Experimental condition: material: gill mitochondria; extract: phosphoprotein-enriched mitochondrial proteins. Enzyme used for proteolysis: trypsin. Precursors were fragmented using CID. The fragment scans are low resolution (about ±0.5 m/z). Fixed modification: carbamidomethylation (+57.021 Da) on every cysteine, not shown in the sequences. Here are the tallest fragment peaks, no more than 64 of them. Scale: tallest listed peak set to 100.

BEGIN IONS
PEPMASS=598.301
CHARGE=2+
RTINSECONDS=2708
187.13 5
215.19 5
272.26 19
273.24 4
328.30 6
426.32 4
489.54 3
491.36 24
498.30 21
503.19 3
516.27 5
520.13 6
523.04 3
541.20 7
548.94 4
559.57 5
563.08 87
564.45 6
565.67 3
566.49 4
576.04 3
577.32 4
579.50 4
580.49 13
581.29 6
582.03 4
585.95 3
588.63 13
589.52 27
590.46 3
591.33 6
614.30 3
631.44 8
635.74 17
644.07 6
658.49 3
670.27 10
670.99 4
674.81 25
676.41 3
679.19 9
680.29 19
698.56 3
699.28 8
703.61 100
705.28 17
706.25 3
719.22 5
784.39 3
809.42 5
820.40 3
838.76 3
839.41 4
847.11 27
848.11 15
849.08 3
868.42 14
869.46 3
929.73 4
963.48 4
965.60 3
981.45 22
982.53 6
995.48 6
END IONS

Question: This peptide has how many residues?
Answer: Its length is 10 residues.

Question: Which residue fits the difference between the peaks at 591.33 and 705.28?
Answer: They sit 113.95 apart, and that matches asparagine (N) (residue mass 114.04).

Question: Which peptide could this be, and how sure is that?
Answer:
1. TILYNACANR - very likely

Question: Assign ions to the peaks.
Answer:
520.13	y4+
591.33	y5+
705.28	y6+
868.42	y7+
981.45	y8+
215.19	b2+
328.30	b3+
676.41	b6+
503.19	y4-NH3+
963.48	y8-H2O+
187.13	a2+
577.32	a5+
491.36	b4+ or y8++
589.52	prec-H2O++
706.25	y6+ M+1
869.46	y7+ M+1
982.53	y8+ M+1

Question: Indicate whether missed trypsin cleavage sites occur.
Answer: No.

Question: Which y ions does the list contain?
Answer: y4, y5, y6, y7 and y8.